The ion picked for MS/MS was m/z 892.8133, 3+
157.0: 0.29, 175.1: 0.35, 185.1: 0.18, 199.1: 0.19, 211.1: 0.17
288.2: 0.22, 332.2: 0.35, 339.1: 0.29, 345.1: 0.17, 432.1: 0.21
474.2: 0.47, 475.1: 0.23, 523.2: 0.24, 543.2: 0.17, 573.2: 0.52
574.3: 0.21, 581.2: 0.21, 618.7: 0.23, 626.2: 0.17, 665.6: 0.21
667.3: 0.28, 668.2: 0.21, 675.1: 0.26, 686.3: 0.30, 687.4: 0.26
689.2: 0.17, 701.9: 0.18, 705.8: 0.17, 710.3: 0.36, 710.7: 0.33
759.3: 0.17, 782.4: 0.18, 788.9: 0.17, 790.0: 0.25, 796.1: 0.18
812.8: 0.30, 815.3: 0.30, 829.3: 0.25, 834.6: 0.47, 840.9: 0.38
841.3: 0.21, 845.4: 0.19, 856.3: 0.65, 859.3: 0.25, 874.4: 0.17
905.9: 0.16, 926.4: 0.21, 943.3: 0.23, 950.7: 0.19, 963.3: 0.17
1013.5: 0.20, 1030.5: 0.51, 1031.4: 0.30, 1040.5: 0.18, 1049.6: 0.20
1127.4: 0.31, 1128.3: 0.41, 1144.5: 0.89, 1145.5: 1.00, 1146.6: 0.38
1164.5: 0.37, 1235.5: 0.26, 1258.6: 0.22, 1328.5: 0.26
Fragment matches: 157.0 (a2 or y1-H2O), 175.1 (y1), 185.1 (b2), 288.2 (y2), 332.2 (b3), 474.2 (y3), 573.2 (y4), 574.3 (y4 isotope), 667.3 (b6), 675.1 (b13++), 686.3 (y5), 710.3 (b14++), 782.4 (y21+++), 815.3 (y6), 856.3 (y15++), 943.3 (y7), 1013.5 (y8-NH3), 1030.5 (y8), 1031.4 (y8 isotope), 1144.5 (y9), 1145.5 (b11-H2O), 1146.6 (b11-H2O isotope), 1328.5 (y11)
Best hit: AIFVVHPNSPTANALNSQELVWLR
Assignment confidence: 99%
Modified residues: none | Calculated monoisotopic mass: 2675.4184 Da | Intensity explained: 48% | Bond coverage: 15 of 23 | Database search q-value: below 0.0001 | Organism: Trichodesmium erythraeum | Observed mass: 2675.418 Da

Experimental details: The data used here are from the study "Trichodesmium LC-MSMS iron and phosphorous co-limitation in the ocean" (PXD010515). The sample comes from Trichodesmium erythraeum IMS101. Recorded for this sample: strain: IMS101. The peptides result from digestion with trypsin. The instrument was Orbitrap Fusion. Fragment tolerance: 0.5 m/z.